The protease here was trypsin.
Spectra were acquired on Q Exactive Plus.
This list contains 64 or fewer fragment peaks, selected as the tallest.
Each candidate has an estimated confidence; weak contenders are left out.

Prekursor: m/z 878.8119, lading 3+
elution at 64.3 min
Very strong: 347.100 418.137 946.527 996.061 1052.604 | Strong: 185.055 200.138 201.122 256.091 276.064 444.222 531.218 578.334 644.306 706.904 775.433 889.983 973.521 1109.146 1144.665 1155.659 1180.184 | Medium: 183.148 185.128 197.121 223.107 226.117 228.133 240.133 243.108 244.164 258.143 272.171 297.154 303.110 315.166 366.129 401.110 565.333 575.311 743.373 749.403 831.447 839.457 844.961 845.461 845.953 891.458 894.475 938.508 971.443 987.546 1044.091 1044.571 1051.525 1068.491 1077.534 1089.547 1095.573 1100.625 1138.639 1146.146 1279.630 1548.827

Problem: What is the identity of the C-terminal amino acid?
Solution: R, that is, arginine.

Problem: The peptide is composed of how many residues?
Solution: The peptide has 24 residues.

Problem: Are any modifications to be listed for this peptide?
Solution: Yes, the following: carbamidomethylation on C2.

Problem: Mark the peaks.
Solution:
m/z 272.171: y(2)+ +PR
m/z 749.403: y(6)+
m/z 1155.659: y(10)+
m/z 578.334: y(10)++
m/z 706.904: y(13)++ +GSL
m/z 775.433: y(14)++ +H
m/z 839.457: y(15)++ +Q
m/z 889.983: y(16)++ +T
m/z 946.527: y(17)++ +L
m/z 996.061: y(18)++ +V
m/z 1052.604: y(19)++ +L
m/z 1109.146: y(20)++ +I
m/z 1144.665: y(21)++ +A
m/z 1180.184: y(22)++ +A
m/z 276.064: b(2)+ +DC[Carbamidomethyl]
m/z 347.100: b(3)+ +A
m/z 418.137: b(4)+ +A
m/z 531.218: b(5)+ +I
m/z 644.306: b(6)+ +L
m/z 743.373: b(7)+ +V
m/z 1279.630: b(12)+
m/z 831.447: y(7)-NH3+
m/z 1138.639: y(10)-NH3+
m/z 987.546: y(18)-NH3++
m/z 1044.091: y(19)-NH3++
m/z 1100.625: y(20)-NH3++
m/z 1095.573: b(21)-NH3++
m/z 185.128: AI internal
m/z 201.122: SL internal
m/z 240.133: GSL-H2O internal
m/z 258.143: GSL internal
m/z 303.110: C[Carbamidomethyl]AA internal
m/z 565.333: PPLVSA internal

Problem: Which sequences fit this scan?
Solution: DC[Carbamidomethyl]AAILVLTQHGSLPPLVSAYRPR (prob. 0.99)

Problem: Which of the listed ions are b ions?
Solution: b2, b3, b4, b5, b6, b7 and b12.

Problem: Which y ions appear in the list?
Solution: y2, y6, y10, y13, y14, y15, y16, y17, y18, y19, y20, y21 and y22.

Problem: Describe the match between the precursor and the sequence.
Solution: From the calculated m/z, 878.8110, an error of +1.0 ppm follows.

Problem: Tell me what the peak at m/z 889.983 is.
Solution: m/z 889.983: y(16)++, the last 16 residues (TQHGSLPPLVSAYRPR), charge 2+.